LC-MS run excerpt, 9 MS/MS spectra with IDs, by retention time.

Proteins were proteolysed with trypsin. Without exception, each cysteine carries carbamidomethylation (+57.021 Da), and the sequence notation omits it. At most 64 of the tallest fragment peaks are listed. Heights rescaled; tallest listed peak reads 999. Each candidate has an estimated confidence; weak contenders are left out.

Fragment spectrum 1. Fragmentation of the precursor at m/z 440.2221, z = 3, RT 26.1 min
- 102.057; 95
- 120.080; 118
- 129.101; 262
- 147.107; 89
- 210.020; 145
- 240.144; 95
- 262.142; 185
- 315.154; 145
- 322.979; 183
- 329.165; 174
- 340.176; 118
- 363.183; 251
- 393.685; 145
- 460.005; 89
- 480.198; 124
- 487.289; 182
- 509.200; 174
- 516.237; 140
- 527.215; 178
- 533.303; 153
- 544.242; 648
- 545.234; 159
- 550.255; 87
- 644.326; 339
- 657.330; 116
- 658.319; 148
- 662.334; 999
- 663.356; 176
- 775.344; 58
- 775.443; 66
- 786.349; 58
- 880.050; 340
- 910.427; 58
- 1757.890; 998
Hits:
#1 KGDNEIEGLTDK 0.90
Assignments: y6 = 662.334 | b5 = 544.242 | y6-H2O = 644.326 | y3 = 363.183 | y2 = 262.142 | b5-NH3 = 527.215 | b6²⁺ = 329.165 | y5 = 533.303 | b7²⁺ = 393.685 | y9³⁺ = 340.176 | b6 = 657.330 | b7 = 786.349

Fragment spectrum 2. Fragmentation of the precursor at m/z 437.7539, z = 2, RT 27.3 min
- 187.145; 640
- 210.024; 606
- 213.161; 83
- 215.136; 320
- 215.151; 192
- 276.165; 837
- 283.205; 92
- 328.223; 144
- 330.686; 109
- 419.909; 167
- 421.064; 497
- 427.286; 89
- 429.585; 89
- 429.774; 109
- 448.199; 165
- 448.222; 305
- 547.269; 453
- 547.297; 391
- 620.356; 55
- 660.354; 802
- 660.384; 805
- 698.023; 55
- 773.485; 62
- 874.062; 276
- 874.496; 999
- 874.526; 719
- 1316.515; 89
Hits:
#1 TLLVGDTR 0.95
Assignments: prec = 874.496 | y2 = 276.165 | a2 = 187.145 | b2 = 215.136 | y4 = 448.222 | b3 = 328.223 | y6²⁺ = 330.686 | b4 = 427.286

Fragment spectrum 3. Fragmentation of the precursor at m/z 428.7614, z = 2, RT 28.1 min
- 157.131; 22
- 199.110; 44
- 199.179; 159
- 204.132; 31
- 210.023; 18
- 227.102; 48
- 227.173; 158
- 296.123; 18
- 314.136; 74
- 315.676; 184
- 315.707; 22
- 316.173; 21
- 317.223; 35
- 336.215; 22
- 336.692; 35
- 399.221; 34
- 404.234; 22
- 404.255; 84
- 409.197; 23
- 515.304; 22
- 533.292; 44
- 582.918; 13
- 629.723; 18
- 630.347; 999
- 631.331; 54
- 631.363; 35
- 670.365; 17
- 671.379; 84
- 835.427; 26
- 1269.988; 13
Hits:
#1 IIPESIGK 0.99
Assignments: y6 = 630.347 | y6²⁺ = 315.676 | a2 = 199.179 | b2 = 227.173 | y4 = 404.255 | PES internal = 314.136 | PE internal = 227.102 | y5 = 533.292 | y3 = 317.223 | y2 = 204.132 | PES-H2O internal = 296.123

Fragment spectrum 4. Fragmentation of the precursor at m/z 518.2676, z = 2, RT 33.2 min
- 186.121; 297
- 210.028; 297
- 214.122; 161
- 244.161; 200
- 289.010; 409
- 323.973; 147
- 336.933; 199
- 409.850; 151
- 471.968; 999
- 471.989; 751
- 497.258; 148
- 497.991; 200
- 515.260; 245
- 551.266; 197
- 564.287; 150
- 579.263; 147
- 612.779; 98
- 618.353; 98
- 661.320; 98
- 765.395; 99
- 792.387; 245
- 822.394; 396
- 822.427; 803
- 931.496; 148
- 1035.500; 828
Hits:
#1 NVGM(ox)GFAVPK 0.90
Assignments: y8 = 822.427 | a2 = 186.121 | y2 = 244.161 | b2 = 214.122 | y7 = 765.395 | y6 = 618.353

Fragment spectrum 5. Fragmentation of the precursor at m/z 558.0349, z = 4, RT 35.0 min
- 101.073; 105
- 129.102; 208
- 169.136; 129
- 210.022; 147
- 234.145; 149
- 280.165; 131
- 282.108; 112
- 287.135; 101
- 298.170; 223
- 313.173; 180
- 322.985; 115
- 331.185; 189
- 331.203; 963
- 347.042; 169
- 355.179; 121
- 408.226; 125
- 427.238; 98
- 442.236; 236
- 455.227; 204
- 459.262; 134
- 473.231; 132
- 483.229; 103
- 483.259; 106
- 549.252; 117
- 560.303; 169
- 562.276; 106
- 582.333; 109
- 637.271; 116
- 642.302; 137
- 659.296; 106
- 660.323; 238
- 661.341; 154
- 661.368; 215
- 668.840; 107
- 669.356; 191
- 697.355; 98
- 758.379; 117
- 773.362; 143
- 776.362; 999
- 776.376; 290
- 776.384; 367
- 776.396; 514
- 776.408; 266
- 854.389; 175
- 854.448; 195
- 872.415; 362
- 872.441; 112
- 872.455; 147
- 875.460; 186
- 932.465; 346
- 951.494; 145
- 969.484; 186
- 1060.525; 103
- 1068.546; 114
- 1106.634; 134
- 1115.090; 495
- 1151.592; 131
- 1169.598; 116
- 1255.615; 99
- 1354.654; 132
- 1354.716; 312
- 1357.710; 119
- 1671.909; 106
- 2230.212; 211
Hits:
#1 VNWKADGTPVTQGVDTTQPSK 0.99
Assignments: y3 = 331.203 | b8 = 872.415 | y9 = 932.465 | y7 = 776.376 | y4-NH3 = 442.236 | y1-H2O = 129.102 | y6²⁺ = 331.185 | b9 = 969.484 | y8 = 875.460 | y5 = 560.303 | y6 = 661.341 | y2 = 234.145 | y4 = 459.262 | b13 = 1354.654 | b11-H2O = 1151.592 | y13 = 1357.710 | y15²⁺ = 758.379 | b11 = 1169.598 | b10 = 1068.546 | b13-H2O²⁺ = 668.840 | PVTQG internal = 483.259 | y10 = 1060.525 | TQG internal = 287.135

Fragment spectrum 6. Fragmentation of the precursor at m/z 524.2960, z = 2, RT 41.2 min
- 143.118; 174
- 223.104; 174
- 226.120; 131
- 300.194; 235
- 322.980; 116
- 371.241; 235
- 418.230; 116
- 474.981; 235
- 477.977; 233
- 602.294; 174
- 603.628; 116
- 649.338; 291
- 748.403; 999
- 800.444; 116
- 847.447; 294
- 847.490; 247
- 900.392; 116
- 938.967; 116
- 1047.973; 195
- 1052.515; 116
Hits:
#1 SLVVYDVPR 0.90
Assignments: y6 = 748.403 | y5 = 649.338 | b3 = 300.194 | y3 = 371.241

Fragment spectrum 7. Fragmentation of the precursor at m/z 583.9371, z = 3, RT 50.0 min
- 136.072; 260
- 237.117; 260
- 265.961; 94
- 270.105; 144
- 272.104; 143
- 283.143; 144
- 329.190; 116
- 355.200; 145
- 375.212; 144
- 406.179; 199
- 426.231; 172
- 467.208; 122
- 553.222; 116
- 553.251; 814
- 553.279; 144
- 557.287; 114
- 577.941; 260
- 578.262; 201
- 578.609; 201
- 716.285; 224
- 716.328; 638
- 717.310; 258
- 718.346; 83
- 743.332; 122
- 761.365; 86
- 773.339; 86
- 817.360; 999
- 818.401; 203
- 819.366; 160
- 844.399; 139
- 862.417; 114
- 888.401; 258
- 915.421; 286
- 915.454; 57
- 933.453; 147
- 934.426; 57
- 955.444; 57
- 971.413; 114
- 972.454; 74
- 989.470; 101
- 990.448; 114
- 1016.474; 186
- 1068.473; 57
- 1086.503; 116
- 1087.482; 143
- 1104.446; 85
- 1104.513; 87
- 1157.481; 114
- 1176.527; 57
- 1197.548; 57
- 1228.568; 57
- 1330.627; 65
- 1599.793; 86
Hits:
#1 MASLTAADTATYFCAR 0.90
Assignments: y6 = 817.360 | y4 = 553.251 | y5 = 716.328 | b10-H2O = 915.421 | prec-H2O³⁺ = 577.941 | y7 = 888.401 | prec-NH3³⁺ = 578.262 | y3 = 406.179 | b11-H2O = 1016.474 | b10 = 933.453 | b3-H2O = 272.104 | b9-H2O = 844.399 | b8-H2O = 743.332 | y8 = 989.470 | b8 = 761.365 | b12 = 1197.548

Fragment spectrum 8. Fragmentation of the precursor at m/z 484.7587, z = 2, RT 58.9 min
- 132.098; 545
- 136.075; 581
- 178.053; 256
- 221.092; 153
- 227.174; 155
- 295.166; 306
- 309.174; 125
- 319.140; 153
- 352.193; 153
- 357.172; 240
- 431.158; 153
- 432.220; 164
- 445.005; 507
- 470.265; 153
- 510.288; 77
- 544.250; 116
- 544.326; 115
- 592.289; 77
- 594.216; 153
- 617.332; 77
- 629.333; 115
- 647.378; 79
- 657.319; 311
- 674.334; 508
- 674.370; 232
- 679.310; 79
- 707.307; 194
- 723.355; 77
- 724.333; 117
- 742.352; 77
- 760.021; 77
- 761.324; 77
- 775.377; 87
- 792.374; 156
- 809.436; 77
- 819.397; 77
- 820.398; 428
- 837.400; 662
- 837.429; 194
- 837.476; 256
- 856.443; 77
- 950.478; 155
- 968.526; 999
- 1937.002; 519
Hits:
#1 ILENFGYI 0.99
Assignments: b7 = 837.400 | imm(Y) = 136.075 | b7-NH3 = 820.398 | b6-NH3 = 657.319 | y2 = 295.166 | b2 = 227.174 | NFG internal = 319.140 | y3 = 352.193 | b4 = 470.265 | y6-H2O = 724.333 | b5 = 617.332 | y6 = 742.352 | b7-H2O = 819.397

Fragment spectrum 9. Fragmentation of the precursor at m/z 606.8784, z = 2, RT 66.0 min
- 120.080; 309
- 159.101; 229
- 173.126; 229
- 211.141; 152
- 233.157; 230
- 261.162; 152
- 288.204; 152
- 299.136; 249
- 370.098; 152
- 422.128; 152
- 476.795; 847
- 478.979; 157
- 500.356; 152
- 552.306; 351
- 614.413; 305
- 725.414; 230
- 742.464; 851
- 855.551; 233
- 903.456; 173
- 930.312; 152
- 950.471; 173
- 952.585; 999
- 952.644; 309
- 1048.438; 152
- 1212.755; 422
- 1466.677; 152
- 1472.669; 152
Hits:
#1 IFPLQNVLIR 0.99
Assignments: y8 = 952.585 | y6 = 742.464 | y8²⁺ = 476.795 | prec = 1212.755 | imm(F) = 120.080 | y7 = 855.551 | b2 = 261.162 | y2 = 288.204 | y4 = 500.356